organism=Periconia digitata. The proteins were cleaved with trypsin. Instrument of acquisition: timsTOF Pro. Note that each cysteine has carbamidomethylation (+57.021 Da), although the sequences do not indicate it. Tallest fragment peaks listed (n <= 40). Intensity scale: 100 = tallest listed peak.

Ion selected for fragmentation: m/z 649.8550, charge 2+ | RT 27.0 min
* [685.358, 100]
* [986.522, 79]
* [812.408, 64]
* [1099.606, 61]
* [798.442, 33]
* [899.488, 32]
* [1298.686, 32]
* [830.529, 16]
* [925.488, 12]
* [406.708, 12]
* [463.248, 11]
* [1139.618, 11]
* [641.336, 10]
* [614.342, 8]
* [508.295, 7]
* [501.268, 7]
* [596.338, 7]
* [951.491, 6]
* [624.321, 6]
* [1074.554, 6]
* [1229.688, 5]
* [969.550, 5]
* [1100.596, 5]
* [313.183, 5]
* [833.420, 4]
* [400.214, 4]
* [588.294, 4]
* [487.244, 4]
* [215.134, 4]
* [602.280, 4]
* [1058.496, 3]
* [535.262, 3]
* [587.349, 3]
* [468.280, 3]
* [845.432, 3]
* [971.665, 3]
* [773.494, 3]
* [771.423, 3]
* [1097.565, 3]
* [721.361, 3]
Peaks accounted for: 685.358: y6, 986.522: y9, 1099.606: y10, 798.442: y7, 899.488: y8, 641.336: precursor-NH3^2+, 614.342: b6, 501.268: b5, 596.338: b6-H2O, 313.183: b3, 400.214: b4
Proposed peptides:
- AQLSTLPNLDAR, probability 0.90
Elemental formula: C55H95N17O19 | Share of listed intensity explained: 58% | Bonds covered: 5 of 11